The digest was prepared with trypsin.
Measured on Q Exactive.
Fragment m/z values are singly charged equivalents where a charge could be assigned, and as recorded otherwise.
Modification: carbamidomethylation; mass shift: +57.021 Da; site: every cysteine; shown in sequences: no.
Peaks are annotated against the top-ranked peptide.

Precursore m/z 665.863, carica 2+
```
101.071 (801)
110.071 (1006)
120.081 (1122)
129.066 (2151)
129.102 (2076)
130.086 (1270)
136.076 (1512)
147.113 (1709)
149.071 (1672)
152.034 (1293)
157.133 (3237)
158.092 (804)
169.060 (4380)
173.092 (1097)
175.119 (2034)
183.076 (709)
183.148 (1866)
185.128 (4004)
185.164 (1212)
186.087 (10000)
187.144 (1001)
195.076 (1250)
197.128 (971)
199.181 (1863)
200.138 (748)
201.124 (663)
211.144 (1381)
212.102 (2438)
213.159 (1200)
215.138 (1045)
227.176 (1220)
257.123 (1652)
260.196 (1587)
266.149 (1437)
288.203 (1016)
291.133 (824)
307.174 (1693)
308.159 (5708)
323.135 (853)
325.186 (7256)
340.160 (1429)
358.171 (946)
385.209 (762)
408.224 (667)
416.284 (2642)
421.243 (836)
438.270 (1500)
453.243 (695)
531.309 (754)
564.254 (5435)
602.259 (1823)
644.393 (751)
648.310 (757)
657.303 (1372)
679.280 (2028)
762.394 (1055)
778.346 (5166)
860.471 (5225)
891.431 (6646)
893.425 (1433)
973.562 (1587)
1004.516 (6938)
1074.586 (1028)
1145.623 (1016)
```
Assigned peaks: 147.113: y1 +K, 260.196: y2 +I, 416.284: y4 +GV, 531.309: y5 +D, 644.393: y6 +I, 860.471: y8 +SE, 973.562: y9 +I, 1074.586: y10 +T, 1145.623: y11 +A, 186.087: b2 +GQ, 257.123: b3 +A, 358.171: b4 +T, 129.102: y1-H2O, 130.086: y1-NH3, 169.060: b2-NH3, 340.160: b4-H2O, 453.243: b5-H2O, 158.092: a2, 385.209: IDGV internal, 101.071: imm Q
Best match: GQATISEIDGVIK, probability 99%
Modified residues: none
Chemical formula: C57H99N15O21
Share of listed intensity explained: 31%
Bonds covered: 9 of 12
Observed mass: 1329.711 Da
Order not fixed by the main ion series: G1-Q2, S6-E7, G10-V11